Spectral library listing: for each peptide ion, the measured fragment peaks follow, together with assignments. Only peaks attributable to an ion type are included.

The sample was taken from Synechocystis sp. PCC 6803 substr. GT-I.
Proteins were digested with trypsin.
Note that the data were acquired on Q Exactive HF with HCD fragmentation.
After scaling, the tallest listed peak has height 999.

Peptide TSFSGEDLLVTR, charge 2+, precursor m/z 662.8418
102.0554(64) immonium E
120.0810(999) immonium F
161.0922(193) a2
171.0767(53) b2-18
175.1191(87) y1
189.0872(206) b2
199.1805(57) internal-LL-28
207.1131(177) internal-SF-28
227.1754(47) internal-LL
235.1078(153) internal-SF
276.1676(104) y2
318.1450(168) b3-18
375.2352(121) y3
488.3196(112) y4
601.4034(155) y5
716.4307(177) y6
845.4706(113) y7
902.4945(448) y8
971.5095(65) y9-18
989.5270(673) y9
1136.5964(242) y10
Confidence in the match: 99%

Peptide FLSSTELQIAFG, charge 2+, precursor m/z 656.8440
101.0714(73) immonium Q
102.0555(37) immonium E
120.0811(999) immonium F
223.1081(389) y2
233.1650(186) a2
261.1600(77) b2
330.1817(63) b3-18
348.1917(132) b3
647.3047(35) b6-18
665.3124(83) b6
778.3996(55) b7
906.4556(126) b8
Confidence in the match: 99%